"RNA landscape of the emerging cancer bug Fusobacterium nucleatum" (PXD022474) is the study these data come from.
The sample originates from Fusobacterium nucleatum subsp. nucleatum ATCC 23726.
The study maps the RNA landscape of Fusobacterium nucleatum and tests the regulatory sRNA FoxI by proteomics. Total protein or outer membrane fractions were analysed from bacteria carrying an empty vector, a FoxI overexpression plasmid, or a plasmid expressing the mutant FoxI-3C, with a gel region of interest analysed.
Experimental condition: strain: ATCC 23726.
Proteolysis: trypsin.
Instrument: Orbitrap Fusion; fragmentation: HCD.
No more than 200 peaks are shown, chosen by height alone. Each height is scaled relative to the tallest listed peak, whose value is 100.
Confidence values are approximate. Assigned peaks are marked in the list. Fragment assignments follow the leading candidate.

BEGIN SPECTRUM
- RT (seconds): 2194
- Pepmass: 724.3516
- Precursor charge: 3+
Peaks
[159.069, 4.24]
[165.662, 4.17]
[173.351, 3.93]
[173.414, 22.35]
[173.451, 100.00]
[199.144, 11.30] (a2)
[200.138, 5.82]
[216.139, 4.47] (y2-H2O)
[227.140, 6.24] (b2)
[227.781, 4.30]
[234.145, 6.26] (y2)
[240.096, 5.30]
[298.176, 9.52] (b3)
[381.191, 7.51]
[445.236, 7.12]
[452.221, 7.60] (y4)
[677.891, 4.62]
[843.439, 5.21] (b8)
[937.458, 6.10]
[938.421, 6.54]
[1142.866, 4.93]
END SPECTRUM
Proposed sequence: (+42.01)-ALAFAQQADYLEQDLAM(+15.99)SK, possible, 40% or other, possible, 60%